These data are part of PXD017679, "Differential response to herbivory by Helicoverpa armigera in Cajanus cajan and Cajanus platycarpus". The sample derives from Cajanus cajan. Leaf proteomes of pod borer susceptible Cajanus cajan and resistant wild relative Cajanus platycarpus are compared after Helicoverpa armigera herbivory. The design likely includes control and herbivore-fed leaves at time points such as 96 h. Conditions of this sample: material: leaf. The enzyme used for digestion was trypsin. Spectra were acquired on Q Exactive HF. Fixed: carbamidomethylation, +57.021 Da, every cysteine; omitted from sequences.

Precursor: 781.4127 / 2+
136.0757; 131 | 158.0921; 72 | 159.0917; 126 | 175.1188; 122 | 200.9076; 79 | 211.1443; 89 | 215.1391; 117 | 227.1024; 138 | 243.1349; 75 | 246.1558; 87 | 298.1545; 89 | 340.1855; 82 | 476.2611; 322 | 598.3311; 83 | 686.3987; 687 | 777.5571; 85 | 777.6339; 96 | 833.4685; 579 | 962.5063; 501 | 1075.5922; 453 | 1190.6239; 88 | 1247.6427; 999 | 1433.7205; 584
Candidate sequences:
- KWGDIEFPLPFGR (prob. 99%)
Formula: C76H108N18O18 | Explained intensity: 86% | Backbone bonds with an ion: 9 of 12 | Protein match: ATP citrate synthase (KK1_012432, A0A151TGI5) | Species: Cajanus cajan | Observed mass: 1560.811 Da
Peak labels: 1247.6427 (y(11)), 686.3987 (y(6)), 1433.7205 (y(12)), 833.4685 (y(7)), 962.5063 (y(8)), 1075.5922 (y(9)), 476.2611 (y(4)), 159.0917 (W immonium), 175.1188 (y(1)), 215.1391 (internal-IE-CO), 211.1443 (internal-PL), 298.1545 (b(2)-NH3), 1190.6239 (y(10)), 243.1349 (internal-IE), 158.0921 (y(1)-NH3)